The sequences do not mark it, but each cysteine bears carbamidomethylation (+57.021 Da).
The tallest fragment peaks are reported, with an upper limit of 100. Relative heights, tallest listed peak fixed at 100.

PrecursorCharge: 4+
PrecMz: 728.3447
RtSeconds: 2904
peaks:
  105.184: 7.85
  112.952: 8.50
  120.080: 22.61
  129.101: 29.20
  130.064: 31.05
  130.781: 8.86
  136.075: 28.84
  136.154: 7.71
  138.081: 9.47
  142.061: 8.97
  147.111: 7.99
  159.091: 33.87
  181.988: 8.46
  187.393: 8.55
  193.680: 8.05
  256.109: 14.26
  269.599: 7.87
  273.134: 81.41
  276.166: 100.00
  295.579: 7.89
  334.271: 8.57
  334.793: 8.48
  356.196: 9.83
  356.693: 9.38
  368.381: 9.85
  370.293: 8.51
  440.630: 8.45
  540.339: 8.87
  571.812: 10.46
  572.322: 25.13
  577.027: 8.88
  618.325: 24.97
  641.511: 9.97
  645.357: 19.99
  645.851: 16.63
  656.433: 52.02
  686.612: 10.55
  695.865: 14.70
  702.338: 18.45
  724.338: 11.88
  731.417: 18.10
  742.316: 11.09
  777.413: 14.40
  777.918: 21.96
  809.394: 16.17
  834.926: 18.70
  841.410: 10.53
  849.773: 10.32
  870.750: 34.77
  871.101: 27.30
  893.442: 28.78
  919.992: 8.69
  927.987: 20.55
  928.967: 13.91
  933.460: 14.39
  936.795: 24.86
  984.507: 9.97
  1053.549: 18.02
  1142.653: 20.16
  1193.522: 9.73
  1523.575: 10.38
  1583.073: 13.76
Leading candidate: NWDDM[Oxidation]KHLWDYTFGPEKLNIDTR
Assignment confidence: good
Formula: C131H188N34O40S
Error: +1.9 ppm
Matched intensity: 41%
Bond coverage: 10 of 22
From protein: Actin-related protein 2 (ACTR2, P61160)
Residues: 81-103
Species: Homo sapiens
Stretches of unproven order: N1-W2, D3-H7, L8-W9, G14-K17, N19-D21, T22-R23
Peak assignments:
276.17 → y2
273.13 → a2
870.75 → y21+++
159.09 → immonium W
136.08 → immonium Y
618.33 → y5
120.08 → immonium F
777.92 → y13++ isotope
645.36 → y11++
834.93 → y14++
731.42 → y6
695.87 → y12++
777.41 → y13++
571.81 → y10++
984.51 → y16++

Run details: Organism(s): Homo sapiens. Proteins were digested with trypsin. Fragmentation was carried out by HCD.